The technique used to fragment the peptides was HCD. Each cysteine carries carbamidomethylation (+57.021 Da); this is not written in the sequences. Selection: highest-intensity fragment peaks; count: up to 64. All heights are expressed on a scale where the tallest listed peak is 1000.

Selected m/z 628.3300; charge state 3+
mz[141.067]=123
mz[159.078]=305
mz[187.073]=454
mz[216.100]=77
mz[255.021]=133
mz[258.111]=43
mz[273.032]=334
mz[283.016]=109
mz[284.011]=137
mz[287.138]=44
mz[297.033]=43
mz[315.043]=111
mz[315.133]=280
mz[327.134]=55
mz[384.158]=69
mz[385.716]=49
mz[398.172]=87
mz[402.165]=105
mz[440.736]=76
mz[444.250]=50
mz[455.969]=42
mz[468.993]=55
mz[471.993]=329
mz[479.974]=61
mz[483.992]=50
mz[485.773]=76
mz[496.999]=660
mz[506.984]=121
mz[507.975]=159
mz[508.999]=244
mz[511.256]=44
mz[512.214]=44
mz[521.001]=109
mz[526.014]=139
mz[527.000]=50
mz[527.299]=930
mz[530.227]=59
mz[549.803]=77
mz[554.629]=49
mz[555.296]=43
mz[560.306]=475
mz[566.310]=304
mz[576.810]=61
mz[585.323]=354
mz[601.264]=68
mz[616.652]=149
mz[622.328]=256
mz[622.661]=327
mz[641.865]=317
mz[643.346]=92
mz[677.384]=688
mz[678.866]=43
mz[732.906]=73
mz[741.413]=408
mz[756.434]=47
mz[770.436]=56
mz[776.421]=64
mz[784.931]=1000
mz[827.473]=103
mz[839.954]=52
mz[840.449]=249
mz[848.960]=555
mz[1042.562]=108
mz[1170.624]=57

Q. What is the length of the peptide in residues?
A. 18 residues.

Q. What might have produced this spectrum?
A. GEQSQALAQSIKDPGPTR
Estimated probability: 0.99

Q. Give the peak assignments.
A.
m/z 784.93: y15^2+
m/z 527.30: y5
m/z 677.38: y13^2+
m/z 848.96: y16^2+
m/z 187.07: b2
m/z 741.41: y14^2+
m/z 585.32: y11^2+
m/z 622.66: parent-NH3^3+
m/z 641.87: y12^2+
m/z 159.08: a2
m/z 566.31: y16^3+
m/z 315.13: b3
m/z 622.33: parent-H2O^3+
m/z 840.45: y16-NH3^2+
m/z 402.17: b4
m/z 549.80: y10^2+
m/z 216.10: internal QS
m/z 485.77: y9^2+
m/z 732.91: y14-NH3^2+
m/z 384.16: b4-H2O
m/z 601.26: b6
m/z 776.42: y15-NH3^2+
m/z 576.81: y11-NH3^2+
m/z 530.23: b5
m/z 839.95: y16-H2O^2+
m/z 444.25: internal SIKD
m/z 385.72: y7^2+
m/z 287.14: a3
m/z 512.21: b5-H2O
m/z 258.11: internal EQ